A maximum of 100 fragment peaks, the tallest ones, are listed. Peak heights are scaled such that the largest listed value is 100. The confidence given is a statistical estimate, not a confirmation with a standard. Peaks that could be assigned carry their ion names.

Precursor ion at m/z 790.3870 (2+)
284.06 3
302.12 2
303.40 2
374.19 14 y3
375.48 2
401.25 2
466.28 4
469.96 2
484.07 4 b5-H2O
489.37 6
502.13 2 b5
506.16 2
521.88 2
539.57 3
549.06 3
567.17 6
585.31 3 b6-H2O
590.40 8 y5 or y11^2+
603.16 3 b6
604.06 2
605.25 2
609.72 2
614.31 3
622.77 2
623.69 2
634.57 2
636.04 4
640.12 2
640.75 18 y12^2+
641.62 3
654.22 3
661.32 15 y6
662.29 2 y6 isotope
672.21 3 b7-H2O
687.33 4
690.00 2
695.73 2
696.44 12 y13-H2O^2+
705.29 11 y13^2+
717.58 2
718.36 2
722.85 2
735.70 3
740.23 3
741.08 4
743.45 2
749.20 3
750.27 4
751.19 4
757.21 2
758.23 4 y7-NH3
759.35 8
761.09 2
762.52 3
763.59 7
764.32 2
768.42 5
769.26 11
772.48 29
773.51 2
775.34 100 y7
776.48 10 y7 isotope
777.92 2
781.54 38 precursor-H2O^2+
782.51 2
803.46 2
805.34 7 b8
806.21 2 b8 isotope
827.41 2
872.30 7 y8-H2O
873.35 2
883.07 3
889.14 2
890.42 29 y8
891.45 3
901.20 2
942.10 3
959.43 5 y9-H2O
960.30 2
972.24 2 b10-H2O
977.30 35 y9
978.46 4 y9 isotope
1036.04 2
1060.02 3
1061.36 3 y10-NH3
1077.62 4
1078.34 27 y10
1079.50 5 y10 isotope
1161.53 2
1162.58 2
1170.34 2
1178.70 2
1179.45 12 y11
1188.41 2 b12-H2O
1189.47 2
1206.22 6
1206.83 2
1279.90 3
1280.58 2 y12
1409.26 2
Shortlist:
1. VAQ(deam)TTTSN(deam)NATDAKR, 80%
2. VAQ(deam)TTTSNN(deam)ATDAKR, 20%
Too few site-determining ions to place the modification firmly.
Protein: Cystathionine ABC transporter, substrate binding protein (lp_3214, F9UTB8); Residues: 155-169; Taxon: Lactiplantibacillus plantarum

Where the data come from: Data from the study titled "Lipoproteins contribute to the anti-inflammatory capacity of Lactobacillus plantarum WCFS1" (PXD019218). The sample was taken from Lactiplantibacillus plantarum WCFS1. Culture supernatant proteins TCA-precipitated, SDS-PAGE, five gel slices per sample, in-gel trypsin digestion, C18 cleanup, nanoLC (EASY-nLC) on LTQ Orbitrap XL, label-free quantitation. Experimental condition: strain: WCFS1; material: culture supernatant proteins; medium: chemically defined medium; extract: TCA precipitation, SDS-PAGE gel slices; genotype: lgt deletion mutant; fraction: gel slice 5. The protease here was trypsin. Ions fragmented via CID. Fragments were measured at unit resolution, so match them within 0.5 m/z.